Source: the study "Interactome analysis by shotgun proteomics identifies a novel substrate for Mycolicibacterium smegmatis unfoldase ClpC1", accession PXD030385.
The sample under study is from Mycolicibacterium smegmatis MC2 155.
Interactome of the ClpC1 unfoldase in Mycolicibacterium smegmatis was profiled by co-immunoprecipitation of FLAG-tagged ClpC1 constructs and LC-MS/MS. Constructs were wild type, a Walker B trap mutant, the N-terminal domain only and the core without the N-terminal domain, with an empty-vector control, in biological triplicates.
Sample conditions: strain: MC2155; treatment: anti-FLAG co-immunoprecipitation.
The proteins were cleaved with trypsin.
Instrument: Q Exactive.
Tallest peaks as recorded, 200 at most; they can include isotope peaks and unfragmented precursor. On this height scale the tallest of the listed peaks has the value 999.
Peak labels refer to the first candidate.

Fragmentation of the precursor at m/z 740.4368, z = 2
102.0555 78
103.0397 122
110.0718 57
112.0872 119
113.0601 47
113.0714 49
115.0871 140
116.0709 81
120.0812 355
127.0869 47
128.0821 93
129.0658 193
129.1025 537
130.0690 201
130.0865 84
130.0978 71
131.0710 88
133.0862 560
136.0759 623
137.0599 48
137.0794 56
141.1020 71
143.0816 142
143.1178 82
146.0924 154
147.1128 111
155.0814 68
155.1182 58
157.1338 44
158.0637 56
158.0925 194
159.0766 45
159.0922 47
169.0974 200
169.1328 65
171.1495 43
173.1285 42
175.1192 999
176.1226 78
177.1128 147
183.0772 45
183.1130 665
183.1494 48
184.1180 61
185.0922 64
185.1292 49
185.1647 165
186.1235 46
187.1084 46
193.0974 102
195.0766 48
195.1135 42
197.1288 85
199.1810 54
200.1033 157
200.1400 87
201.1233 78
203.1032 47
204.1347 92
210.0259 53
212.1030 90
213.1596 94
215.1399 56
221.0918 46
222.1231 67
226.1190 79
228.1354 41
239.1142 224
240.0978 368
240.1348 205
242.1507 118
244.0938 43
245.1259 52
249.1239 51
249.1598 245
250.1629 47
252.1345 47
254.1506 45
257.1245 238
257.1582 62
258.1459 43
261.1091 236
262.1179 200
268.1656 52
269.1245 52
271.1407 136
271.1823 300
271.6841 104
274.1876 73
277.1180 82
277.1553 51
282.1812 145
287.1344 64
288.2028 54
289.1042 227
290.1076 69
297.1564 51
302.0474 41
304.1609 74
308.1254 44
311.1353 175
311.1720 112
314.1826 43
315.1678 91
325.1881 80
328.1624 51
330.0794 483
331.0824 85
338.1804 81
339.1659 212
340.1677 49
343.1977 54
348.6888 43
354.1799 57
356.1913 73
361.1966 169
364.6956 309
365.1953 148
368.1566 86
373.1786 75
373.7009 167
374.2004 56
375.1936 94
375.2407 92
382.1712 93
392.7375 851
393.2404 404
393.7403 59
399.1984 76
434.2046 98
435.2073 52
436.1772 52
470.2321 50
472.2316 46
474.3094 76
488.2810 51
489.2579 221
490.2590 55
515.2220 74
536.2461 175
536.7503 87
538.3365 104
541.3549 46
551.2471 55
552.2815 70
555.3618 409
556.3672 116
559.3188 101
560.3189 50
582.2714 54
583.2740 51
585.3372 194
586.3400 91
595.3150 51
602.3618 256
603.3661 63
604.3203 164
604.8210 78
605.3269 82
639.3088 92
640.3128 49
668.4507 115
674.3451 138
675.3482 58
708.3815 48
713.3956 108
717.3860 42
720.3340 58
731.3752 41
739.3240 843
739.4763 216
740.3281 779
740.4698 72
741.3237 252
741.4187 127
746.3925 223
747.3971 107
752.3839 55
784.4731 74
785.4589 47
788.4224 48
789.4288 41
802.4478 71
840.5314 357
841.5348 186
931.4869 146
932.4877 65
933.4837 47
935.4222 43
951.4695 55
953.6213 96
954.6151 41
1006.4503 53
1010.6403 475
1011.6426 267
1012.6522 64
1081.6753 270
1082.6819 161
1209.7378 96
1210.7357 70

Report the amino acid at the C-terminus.
Arginine [R].

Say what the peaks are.
y1 +R (175.1192) | y2 +V (274.1876) | y5 +PAI (555.3618) | y6 +I (668.4507) | y8 +TA (840.5314) | y9 +L (953.6213) | y10 +G (1010.6403) | y11 +A (1081.6753) | y12 +Q (1209.7378) | b2 +AA (143.0816) | b3 +Q (271.1407) | b4 +Q (399.1984) | b5 +A (470.2321) | y1-NH3 (158.0925) | y2-NH3 (257.1582) | y5-NH3 (538.3365) | b4-NH3 (382.1712) | a2 (115.0871) | internal AGL (242.1507) | internal QAG (257.1245) | internal AIP (282.1812) | internal AQQ (328.1624) | internal AGLT (343.1977) | imm. R-NH3 (112.0872) | y1 13C (176.1226) | y5 13C (556.3672) | y8 13C (841.5348) | y10 13C (1011.6426) | y10 13C2 (1012.6522) | y11 13C (1082.6819) | y12 13C (1210.7357)

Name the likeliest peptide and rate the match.
AAQQAGLTAIPAIVR
Confidence: secure, 99%

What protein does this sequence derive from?
Chromosome-partitioning protein parB (parB, I7GC04), residues 150 to 164.

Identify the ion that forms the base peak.
The ion at m/z 175.1192 is y1, corresponding to the last residue (R), charge 1+.